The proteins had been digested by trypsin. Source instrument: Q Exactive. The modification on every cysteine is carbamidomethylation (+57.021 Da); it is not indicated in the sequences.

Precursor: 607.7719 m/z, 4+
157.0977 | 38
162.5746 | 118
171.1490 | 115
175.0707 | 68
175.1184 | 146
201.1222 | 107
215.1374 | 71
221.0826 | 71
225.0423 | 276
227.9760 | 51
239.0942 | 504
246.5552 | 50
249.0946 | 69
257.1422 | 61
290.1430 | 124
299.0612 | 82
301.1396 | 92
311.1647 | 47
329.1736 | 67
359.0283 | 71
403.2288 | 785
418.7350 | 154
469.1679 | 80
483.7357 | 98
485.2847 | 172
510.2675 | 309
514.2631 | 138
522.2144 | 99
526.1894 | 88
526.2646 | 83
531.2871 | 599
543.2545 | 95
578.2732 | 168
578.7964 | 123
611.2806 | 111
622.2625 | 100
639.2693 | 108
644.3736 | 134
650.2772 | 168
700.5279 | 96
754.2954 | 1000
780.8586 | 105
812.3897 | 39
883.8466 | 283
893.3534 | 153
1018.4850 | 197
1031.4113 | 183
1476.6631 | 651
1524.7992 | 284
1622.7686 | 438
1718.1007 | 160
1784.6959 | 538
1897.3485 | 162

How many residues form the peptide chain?
Length: 22 residues.

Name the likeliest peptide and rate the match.
SDEHGIDPTGTYHGDSDLQLDR
Confidence: 0.99

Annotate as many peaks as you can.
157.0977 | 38 none
162.5746 | 118 none
171.1490 | 115 none
175.0707 | 68 a2
175.1184 | 146 y1
201.1222 | 107 none
215.1374 | 71 none
221.0826 | 71 none
225.0423 | 276 none
227.9760 | 51 none
239.0942 | 504 none
246.5552 | 50 none
249.0946 | 69 none
257.1422 | 61 y4-H2O++
290.1430 | 124 y2
299.0612 | 82 none
301.1396 | 92 none
311.1647 | 47 none
329.1736 | 67 none
359.0283 | 71 none
403.2288 | 785 y3
418.7350 | 154 none
469.1679 | 80 b4
483.7357 | 98 none
485.2847 | 172 none
510.2675 | 309 none
514.2631 | 138 y4-NH3
522.2144 | 99 none
526.1894 | 88 b5
526.2646 | 83 none
531.2871 | 599 y4
543.2545 | 95 none
578.2732 | 168 y10++
578.7964 | 123 none
611.2806 | 111 a6
622.2625 | 100 none
639.2693 | 108 b6
644.3736 | 134 y5
650.2772 | 168 none
700.5279 | 96 none
754.2954 | 1000 b7
780.8586 | 105 y14-NH3++
812.3897 | 39 none
883.8466 | 283 b17-H2O++
893.3534 | 153 none
1018.4850 | 197 y9
1031.4113 | 183 none
1476.6631 | 651 y13
1524.7992 | 284 none
1622.7686 | 438 none
1718.1007 | 160 none
1784.6959 | 538 b17
1897.3485 | 162 none

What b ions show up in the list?
b4, b5, b6, b7 and b17.

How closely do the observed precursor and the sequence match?
We calculate m/z 607.7716, so the error is +0.4 ppm.

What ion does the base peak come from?
m/z 754.2954 is identified as b7, representing the first 7 residues (SDEHGID), charge 1+.